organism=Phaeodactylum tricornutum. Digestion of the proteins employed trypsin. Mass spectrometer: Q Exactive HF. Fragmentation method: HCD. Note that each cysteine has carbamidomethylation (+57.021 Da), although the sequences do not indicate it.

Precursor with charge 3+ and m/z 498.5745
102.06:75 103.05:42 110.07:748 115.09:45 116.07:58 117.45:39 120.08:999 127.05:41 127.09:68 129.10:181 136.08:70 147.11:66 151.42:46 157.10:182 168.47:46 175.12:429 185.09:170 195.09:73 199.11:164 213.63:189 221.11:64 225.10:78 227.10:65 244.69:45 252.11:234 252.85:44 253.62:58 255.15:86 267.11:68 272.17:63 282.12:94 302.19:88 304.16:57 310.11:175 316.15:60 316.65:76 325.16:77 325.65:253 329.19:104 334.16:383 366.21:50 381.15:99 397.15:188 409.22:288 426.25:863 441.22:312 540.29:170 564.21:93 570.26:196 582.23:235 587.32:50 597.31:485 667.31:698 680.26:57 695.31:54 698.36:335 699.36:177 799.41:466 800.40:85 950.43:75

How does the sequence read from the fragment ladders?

The precursor has m/z 498.5745 and charge 3+, which gives a neutral mass of 1492.702 Da.

In the y series, reading runs from the C-terminus and begins at water plus a proton (19.018):
y1 175.12: +156.10 = R
y2 272.17: +97.05 = P
y3 329.19: +57.02 = G
y4 426.25: +97.06 = P
y5 540.29: +114.04 = N
y6 597.31: +57.02 = G
y7 698.36: +101.05 = T
y8 799.41: +101.05 = T
Mass difference, last y ion to MH+: 694.30 = a gap (residues unknown)

The b-ion series, read from the N-terminus, with a start of 1.007 (one proton):
b(n) 252.11: +251.10 = tentatively H + N, order unknown
b(n) 381.15: +129.04 = E
b(n) 582.23: +201.08 = tentatively N + S, order unknown
b(n) 695.31: +113.08 = L/I

Result: <gap 251.10>E<gap 201.08>LTTGNPGPR, incomplete where a mass is shown. L = Leu or Ile.

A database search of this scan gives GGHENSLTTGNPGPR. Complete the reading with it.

251.10 Da is GGH, whose residues add up to 251.102.
201.08 Da is NS, whose residues add up to 201.075.
Whole peptide: calculated 1492.702 Da, measured 1492.702.

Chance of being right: 99%
Identified fragments: 102.06 is imm. E, 110.07 is imm. H, 175.12 is y1, 195.09 is int(GH), 213.63 is y4^2, 252.11 is b3, 255.15 is y2-NH3, 267.11 is int(HE), 272.17 is y2, 329.19 is y3, 381.15 is b4, 409.22 is y4-NH3, 426.25 is y4, 540.29 is y5, 564.21 is b6-H2O, 582.23 is b6, 597.31 is y6, 667.31 is a7, 695.31 is b7, 698.36 is y7, 799.41 is y8